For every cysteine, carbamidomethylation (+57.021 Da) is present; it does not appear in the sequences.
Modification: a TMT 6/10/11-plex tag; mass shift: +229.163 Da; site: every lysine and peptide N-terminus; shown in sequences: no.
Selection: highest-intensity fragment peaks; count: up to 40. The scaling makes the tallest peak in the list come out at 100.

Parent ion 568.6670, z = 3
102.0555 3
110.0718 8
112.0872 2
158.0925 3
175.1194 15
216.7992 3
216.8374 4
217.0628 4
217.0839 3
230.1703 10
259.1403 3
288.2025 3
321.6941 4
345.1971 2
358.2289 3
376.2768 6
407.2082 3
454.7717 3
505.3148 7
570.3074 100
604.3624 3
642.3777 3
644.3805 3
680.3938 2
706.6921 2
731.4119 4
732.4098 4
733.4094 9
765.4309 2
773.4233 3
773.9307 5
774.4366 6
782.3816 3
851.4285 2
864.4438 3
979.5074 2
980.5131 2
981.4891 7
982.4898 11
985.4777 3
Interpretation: DLHKAETYLR
Probability: 0.90
Formula: C71[13C]8H128N18[15N]2O21 | Share of listed intensity explained: 19% | Protein match: Somatotropin (Gh1, P01244) | Location: 193-202 | Taxon: Rattus norvegicus | Order not shown by the fragments: L2-Y8
What each peak is:
* 175.1194 = y1
* 230.1703 = tag ion
* 110.0718 = Imm-H
* 102.0555 = Imm-E
* 158.0925 = y1-NH3
* 288.2025 = y2
* 345.1971 = b1
* 680.3938 = y9++
* 112.0872 = Imm-R-NH3
* 765.4309 = b9++

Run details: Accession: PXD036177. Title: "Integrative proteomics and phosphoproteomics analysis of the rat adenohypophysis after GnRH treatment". Organism(s): Rattus norvegicus. Sample conditions: material: adenohypophysis; multiplexed conditions: negative control and GnRH (gonadorelin) treated. Enzyme used for proteolysis: trypsin. Acquisition details: instrument Q Exactive HF, fragmentation HCD.